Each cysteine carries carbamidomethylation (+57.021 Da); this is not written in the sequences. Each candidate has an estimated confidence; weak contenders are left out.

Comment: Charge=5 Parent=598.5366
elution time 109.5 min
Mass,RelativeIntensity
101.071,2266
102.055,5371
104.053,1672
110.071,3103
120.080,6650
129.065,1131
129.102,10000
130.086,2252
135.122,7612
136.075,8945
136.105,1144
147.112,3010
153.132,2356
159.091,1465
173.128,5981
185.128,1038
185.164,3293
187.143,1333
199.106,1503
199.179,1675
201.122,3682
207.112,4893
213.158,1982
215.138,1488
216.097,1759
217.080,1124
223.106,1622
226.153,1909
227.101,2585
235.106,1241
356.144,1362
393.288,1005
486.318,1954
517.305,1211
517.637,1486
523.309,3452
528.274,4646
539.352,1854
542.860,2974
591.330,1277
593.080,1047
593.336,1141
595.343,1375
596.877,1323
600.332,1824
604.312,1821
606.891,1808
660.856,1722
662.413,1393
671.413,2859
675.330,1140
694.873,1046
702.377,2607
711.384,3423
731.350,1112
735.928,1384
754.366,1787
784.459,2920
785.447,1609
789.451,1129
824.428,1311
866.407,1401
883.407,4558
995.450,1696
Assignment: RLEEPEEPKVLTPEEQLADKLRLKK - 99%
Mods: none; Elemental formula: C132H226N36O42; Monoisotopic mass: 2987.6655 Da; Bond coverage: 13 of 24; Protein: Eukaryotic translation initiation factor 3 subunit J (EIF3J, O75822); Species: Homo sapiens; Order not fixed by the main ion series: R1-E4, P5-E6, P8-V10, A18-D19, K20-K24
What each peak is:
ion	m/z
imm Q	101.071
imm E	102.055
y1-H2O	129.102
y1-NH3	130.086
y1	147.112
int. EEP	356.144
y6++	393.288
y8++	486.318
y13+++	523.309
b4	528.274
int. PKVLT	539.352
y9++	542.860
b10++	604.312
y10++	606.891
b11++	660.856
y11-H2O++	662.413
y11++	671.413
b12-H2O++	702.377
b12++	711.384
y12++	735.928
b6	754.366
y13++	784.459
b14++	824.428
b7	883.407

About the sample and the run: The sample material stems from Homo sapiens. Protease: trypsin. Fragmentation: HCD.